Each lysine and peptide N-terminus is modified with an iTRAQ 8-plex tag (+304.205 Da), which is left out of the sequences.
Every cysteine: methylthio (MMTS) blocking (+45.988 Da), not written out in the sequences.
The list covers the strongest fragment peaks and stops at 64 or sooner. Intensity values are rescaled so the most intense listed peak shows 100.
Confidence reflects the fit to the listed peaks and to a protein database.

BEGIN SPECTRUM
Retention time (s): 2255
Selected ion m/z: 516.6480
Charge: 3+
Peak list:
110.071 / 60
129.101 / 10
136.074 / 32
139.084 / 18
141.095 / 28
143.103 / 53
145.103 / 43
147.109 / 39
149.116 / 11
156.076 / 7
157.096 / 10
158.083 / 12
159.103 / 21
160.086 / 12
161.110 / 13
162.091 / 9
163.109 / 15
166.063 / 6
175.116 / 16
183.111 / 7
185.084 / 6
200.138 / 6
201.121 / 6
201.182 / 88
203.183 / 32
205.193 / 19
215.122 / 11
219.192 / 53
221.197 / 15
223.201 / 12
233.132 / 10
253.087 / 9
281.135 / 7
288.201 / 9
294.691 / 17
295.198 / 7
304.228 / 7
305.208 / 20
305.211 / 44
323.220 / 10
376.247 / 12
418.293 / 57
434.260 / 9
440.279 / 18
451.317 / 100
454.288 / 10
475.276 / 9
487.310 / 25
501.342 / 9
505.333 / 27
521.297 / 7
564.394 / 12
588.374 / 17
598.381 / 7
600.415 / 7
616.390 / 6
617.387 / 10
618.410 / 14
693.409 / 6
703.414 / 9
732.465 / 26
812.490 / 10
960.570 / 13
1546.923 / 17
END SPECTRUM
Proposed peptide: LSLNLDHK, probability 99%
Modifications: only the fixed ones
Elemental formula: C55[13C]14H118N18[15N]2O19
Monoisotopic mass: 1546.9293 Da
Bonds covered: 7 of 7
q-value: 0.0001
From protein: Multifunctional procollagen lysine hydroxylase and glycosyltransferase LH3 (PLOD3, O60568)
Measured neutral mass: 1546.922 Da
What each peak is: 110.071 (imm(H)) | 294.691 (y2(2+)) | 305.211 (intact tag) | 418.293 (b1) | 451.317 (y1) | 487.310 (b2-H2O) | 505.333 (b2) | 588.374 (y2) | 618.410 (b3) | 703.414 (y3) | 732.465 (b4) | 960.570 (b6)

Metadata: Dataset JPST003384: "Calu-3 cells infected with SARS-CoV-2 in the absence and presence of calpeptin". Organism of origin: Homo sapiens. Recorded for this sample: strain: Calu-3; material: cells. Proteolysis was carried out with trypsin. Instrument = TripleTOF 5600.